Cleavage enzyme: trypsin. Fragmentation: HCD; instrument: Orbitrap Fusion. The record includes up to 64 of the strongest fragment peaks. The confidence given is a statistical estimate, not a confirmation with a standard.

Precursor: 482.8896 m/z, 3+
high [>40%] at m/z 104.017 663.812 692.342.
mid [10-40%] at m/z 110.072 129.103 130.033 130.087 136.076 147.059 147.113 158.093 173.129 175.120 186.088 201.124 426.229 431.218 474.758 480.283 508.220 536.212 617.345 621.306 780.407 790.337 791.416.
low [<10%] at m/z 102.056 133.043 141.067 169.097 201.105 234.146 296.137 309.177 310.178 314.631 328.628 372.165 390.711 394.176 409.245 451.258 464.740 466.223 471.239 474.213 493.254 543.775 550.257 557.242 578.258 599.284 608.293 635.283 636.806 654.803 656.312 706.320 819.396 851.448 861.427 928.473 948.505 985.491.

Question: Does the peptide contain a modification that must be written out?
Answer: Yes. Modification entry: propionamide on C1 and carbamidomethylation on C11.

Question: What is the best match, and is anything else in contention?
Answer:
  C[+71.0371]GETGHVAINC[+57.0215]SK, highly likely, 90%

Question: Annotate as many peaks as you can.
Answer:
m/z 102.056: immonium E
m/z 110.072: immonium H
m/z 129.103: y1-H2O
m/z 130.087: y1-NH3
m/z 133.043: immonium C(cam)
m/z 147.059: a1
m/z 147.113: y1
m/z 234.146: y2
m/z 296.137: internal TGH
m/z 328.628: b6^2
m/z 394.176: y3
m/z 464.740: y8^2
m/z 493.254: y9^2
m/z 508.220: y4
m/z 543.775: y10^2
m/z 599.284: y11-H2O^2
m/z 608.293: y11^2
m/z 621.306: y5
m/z 636.806: y12^2
m/z 692.342: y6
m/z 791.416: y7
m/z 928.473: y8
m/z 985.491: y9

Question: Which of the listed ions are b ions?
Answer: b6.

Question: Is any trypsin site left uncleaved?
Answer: None.

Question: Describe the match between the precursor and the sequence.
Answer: The expected m/z is 482.8870, making the error +5.4 ppm.

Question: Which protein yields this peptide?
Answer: CCHC-type zinc finger nucleic acid binding protein (CNBP, P62633), residues 140 to 152.